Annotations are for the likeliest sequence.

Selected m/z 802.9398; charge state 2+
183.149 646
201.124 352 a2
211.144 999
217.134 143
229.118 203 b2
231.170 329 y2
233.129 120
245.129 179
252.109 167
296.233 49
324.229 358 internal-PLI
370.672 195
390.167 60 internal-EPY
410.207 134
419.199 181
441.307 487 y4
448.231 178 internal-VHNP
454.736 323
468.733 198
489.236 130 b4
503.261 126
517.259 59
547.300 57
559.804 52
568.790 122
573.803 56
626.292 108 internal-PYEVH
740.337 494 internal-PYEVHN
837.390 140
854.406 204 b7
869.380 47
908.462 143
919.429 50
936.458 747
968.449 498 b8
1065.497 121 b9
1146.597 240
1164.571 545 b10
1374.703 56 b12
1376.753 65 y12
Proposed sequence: VEPYEVHNPVPLIV - 99%
Elemental formula: C76H117N17O21 | Theoretical neutral mass: 1603.8610 Da | Precursor error: +2.5 ppm | Bond coverage: 7 of 13 | Precursor neutral mass: 1603.865 Da | Residues whose order the peaks leave open: V1-E2, P3-Y4, E5-H7, P11-L12, I13-V14

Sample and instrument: MHC-II (I-Ab) complexes were immunoprecipitated with Y-3P antibody, acid-eluted and cleaned by SCX and C18 solid-phase extraction. Bacterial pellets were lysed in SDC and digested with Lys-C/trypsin. Nano-LC C18 reversed phase with positive-mode HCD DDA on a Q Exactive. Note that the peptides were measured with no protease digestion. The instrument was Q Exactive.